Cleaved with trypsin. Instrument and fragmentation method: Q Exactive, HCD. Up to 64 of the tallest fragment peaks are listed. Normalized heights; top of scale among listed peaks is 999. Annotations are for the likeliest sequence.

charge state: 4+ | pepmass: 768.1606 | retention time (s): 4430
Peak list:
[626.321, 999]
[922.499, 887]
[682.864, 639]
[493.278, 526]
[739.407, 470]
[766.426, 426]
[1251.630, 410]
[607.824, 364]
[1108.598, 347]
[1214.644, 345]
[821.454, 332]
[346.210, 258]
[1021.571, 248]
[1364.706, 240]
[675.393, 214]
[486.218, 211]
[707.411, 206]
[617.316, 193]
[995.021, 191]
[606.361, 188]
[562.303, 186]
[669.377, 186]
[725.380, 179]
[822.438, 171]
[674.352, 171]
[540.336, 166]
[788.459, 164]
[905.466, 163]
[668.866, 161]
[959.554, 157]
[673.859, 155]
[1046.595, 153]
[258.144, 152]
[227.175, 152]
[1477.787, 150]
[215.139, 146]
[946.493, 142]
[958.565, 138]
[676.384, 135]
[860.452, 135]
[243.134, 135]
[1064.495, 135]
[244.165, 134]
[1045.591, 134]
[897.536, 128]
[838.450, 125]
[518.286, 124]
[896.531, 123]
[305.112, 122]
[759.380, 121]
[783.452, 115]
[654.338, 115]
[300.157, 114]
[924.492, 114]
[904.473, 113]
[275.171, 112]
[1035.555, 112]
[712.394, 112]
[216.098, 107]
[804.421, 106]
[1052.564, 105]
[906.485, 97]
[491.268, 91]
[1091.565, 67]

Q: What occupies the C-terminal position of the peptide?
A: Lysine, symbol K.

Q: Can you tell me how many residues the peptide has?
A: The peptide is 30 residues long.

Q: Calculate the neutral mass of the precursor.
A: Applying (m/z − 1.00728) × 4 yields 3068.613 Da.

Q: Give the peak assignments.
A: 626.321 b12^2+; 922.499 y8; 682.864 b13^2+; 493.278 y4; 739.407 b14^2+; 766.426 b7; 1251.630 b12; 1108.598 y10; 821.454 y7; 346.210 y3; 1021.571 y9; 1364.706 b13; 486.218 internal PTATD; 707.411 y6; 617.316 b12-H2O^2+; 606.361 y5; 674.352 b13-NH3^2+; 905.466 y8-NH3; 673.859 b13-H2O^2+; 258.144 a3; 227.175 internal II; 1477.787 b14; 215.139 internal TI; 243.134 internal LE; 518.286 b10^2+; 300.157 internal LEG; 904.473 y8-H2O; 275.171 y2; 1035.555 b10; 216.098 internal TN; 804.421 y7-NH3; 1091.565 y10-NH3

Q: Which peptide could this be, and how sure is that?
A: IGDNRPIPTATDIILEGGGASVTNTIFAQK [99%]

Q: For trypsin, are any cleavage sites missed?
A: No site was missed.

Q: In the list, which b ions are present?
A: b7, b10, b12, b13 and b14.